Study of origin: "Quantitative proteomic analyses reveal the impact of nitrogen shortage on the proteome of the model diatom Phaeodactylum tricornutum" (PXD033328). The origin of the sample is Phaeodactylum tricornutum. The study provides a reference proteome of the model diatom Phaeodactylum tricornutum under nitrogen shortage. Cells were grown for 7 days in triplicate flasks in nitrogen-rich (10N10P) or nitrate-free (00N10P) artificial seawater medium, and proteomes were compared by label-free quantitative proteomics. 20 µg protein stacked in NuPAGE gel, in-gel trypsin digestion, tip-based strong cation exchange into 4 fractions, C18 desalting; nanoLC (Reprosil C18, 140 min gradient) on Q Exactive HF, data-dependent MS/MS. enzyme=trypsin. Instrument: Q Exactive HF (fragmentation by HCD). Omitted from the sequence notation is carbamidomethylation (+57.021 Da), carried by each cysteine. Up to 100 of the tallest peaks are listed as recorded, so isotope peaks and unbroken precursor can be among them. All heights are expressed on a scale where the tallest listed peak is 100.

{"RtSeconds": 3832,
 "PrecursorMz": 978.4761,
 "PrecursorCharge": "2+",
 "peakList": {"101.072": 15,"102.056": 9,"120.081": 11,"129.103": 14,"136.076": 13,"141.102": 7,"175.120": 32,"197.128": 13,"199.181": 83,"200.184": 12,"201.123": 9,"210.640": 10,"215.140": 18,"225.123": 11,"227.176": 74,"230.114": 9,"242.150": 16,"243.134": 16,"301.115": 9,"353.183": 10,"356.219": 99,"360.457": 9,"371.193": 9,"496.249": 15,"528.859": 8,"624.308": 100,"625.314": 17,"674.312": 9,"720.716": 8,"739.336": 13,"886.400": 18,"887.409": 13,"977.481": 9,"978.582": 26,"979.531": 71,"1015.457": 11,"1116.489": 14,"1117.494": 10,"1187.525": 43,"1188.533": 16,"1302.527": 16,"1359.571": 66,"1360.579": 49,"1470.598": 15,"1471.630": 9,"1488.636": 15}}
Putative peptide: IIEIQGDATEFDGAGYTR, very high
Modifications: none; Formula: C85H130N22O31; Calculated mass: 1954.9272 Da; Precursor mass error: +5.3 ppm; Matched intensity: 78%; Cleavages seen: 11 of 17; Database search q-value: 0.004; Organism: Phaeodactylum tricornutum
Peak annotations: 624.308 [y6], 356.219 [b3], 199.181 [a2], 227.176 [b2], 1359.571 [y13], 1360.579 [y13 M+1], 1187.525 [y11], 175.120 [y1], 886.400 [y8], 215.140 [internal-IE-CO], 625.314 [y6 M+1], 243.134 [internal-IE], 242.150 [internal-IQ], 1188.533 [y11 M+1], 1470.598 [y14-NH3], 101.072 [Imm-Q], 496.249 [y4], 1116.489 [y10], 136.076 [Imm-Y], 887.409 [y8 M+1], 739.336 [y7], 200.184 [a2 M+1], 120.081 [Imm-F], 1015.457 [y9], 225.123 [internal-IE-H2O], 353.183 [internal-EIQ-H2O], 1117.494 [y10 M+1], 102.056 [Imm-E], 371.193 [internal-EIQ], 301.115 [internal-QGD]